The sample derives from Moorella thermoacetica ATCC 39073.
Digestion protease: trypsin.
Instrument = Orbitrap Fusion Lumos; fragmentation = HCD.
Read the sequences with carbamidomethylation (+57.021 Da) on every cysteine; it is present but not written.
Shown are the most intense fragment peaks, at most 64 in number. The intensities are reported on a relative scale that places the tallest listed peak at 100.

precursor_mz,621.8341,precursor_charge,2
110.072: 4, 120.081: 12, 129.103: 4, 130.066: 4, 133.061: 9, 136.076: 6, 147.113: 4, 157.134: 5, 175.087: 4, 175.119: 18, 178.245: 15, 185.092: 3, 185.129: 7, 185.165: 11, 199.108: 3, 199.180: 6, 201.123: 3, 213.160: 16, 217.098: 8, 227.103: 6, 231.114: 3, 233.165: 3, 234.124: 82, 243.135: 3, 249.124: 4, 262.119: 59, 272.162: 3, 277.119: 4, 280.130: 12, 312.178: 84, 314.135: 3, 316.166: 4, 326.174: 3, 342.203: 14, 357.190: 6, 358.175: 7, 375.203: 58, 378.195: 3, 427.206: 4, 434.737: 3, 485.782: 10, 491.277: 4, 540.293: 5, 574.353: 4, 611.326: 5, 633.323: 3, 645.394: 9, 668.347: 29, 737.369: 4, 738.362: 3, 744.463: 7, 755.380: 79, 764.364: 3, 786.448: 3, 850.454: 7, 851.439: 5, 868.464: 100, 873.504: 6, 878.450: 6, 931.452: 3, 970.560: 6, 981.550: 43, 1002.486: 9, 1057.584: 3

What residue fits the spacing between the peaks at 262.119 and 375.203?
The difference is 113.084, which corresponds to leucine or isoleucine (L/I), residue mass 113.084.

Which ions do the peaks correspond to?
175.119 -> y(1) +R, 312.178 -> y(2) +H, 427.206 -> y(3) +D, 540.293 -> y(4) +I, 611.326 -> y(5) +A, 668.347 -> y(6) +G, 755.380 -> y(7) +S, 378.195 -> y(7)++, 868.464 -> y(8) +L, 434.737 -> y(8)++, 981.550 -> y(9) +I, 491.277 -> y(9)++, 262.119 -> b(2) +NF, 375.203 -> b(3) +I, 737.369 -> y(7)-H2O, 850.454 -> y(8)-H2O, 851.439 -> y(8)-NH3, 357.190 -> b(3)-H2O, 358.175 -> b(3)-NH3, 234.124 -> a(2), 157.134 -> internal AI-CO, 185.129 -> internal AI, 201.123 -> internal LS, 110.072 -> H immonium, 120.081 -> F immonium

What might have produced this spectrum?
NFILSGAIDHR
Conf.: 0.99

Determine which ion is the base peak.
The peak at m/z 868.464 belongs to y(8), i.e. the last 8 residues (LSGAIDHR), charge 1+.

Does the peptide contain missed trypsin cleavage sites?
It has none.

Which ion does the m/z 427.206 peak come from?
The m/z 427.206 peak is y(3), meaning the last 3 residues (DHR), charge 1+.